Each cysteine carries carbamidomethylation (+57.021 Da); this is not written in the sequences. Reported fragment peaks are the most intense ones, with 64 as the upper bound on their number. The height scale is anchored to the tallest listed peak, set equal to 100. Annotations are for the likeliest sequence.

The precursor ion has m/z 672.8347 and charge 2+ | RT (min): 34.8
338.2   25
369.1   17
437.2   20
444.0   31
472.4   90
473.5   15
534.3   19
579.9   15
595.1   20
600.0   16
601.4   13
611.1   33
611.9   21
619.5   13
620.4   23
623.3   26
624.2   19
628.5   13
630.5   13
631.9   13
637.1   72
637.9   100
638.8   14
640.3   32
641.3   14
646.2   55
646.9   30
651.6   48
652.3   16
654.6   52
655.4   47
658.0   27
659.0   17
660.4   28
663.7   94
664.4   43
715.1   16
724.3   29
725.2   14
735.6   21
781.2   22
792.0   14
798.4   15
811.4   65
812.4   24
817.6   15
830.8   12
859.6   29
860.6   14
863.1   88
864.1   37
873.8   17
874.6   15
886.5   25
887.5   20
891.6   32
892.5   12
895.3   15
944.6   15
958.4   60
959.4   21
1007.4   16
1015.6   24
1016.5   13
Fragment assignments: 338.2 is y2, 369.1 is b4-H2O, 437.2 is y3, 534.3 is b5, 579.9 is y9++, 623.3 is y4, 663.7 is precursor-H2O++, 724.3 is y5, 725.2 is y5 13C, 811.4 is y6, 812.4 is y6 13C, 958.4 is y7, 959.4 is y7 13C, 1007.4 is b9
ID: GESLFSTWVYR (almost certain)
Mods: none; Precursor error: +2.9 ppm; Share of listed intensity explained: 24%; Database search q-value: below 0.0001; Order not shown by the fragments: G1-E2, S3-L4, Y10-R11

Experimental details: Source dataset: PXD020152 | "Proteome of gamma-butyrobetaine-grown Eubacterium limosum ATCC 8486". This one is from Eubacterium limosum. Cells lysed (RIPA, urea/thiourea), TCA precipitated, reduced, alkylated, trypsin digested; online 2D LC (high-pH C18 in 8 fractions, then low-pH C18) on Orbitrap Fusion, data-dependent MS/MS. Conditions of this sample: strain: ATCC 8486; genome: CP019962.1; material: cells; treatment: gamma-butyrobetaine as growth substrate; dose: 50 mM; medium: defined anaerobic low salt medium. Proteins were subjected to digestion with trypsin. The mass spectrometer used for acquisition was Orbitrap Fusion. Fragment m/z values are accurate only to about 0.5.